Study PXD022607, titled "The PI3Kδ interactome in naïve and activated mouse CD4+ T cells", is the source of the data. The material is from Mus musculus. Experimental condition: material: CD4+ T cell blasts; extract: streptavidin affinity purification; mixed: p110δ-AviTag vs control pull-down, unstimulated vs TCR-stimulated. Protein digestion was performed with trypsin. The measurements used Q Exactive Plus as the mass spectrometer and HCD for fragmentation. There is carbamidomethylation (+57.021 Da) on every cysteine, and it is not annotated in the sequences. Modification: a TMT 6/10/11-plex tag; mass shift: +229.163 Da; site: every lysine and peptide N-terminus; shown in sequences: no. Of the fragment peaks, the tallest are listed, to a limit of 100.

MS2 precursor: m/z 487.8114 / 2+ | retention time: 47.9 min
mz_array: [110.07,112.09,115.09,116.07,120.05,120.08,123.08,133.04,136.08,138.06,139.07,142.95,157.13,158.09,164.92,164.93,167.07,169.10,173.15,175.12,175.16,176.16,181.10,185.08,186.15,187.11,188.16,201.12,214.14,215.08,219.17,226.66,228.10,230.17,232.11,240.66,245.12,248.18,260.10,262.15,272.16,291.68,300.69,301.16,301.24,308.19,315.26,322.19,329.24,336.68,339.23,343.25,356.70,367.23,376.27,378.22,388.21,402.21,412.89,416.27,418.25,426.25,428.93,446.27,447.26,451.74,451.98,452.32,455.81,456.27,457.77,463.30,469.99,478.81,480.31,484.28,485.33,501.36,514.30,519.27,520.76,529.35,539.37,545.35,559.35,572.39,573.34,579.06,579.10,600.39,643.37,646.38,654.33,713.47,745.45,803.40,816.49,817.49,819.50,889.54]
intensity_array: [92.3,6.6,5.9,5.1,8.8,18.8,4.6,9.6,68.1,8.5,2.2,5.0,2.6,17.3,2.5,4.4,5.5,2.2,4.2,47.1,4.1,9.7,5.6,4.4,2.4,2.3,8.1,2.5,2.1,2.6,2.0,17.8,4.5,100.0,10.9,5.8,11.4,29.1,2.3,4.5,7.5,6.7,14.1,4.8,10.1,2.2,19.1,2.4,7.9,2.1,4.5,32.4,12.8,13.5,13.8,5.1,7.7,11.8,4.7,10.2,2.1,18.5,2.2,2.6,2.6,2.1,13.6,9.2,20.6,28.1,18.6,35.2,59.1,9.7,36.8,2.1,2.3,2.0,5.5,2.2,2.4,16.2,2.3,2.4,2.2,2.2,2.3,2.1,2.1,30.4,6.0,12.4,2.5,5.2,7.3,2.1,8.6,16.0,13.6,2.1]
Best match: VSIAISR (confidence 0.95)
Mods: only the fixed ones | Elemental formula: C40[13C]4H80N11[15N]O12 | Error: -4.2 ppm | Matched intensity: 26% | Cleavages seen: 6 of 6 | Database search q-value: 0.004 | Protein match: A-kinase anchor protein 9 (Akap9, Q70FJ1) | Species: Mus musculus | Observed mass: 973.608 Da | Stretches of unproven order: none
Ions assigned: immonium R-NH3 112.09, y(1)-NH3 158.09, y(1) 175.12, intact tag 230.17, y(2)-NH3 245.12, y(2) 262.15, a(1) 301.24, b(1) 329.24, b(2) 416.27, y(4) 446.27, p-H2O²⁺ 478.81, a(3) 501.36, b(3) 529.35, y(5) 559.35, a(4) 572.39, b(4) 600.39, y(6) 646.38, b(5) 713.47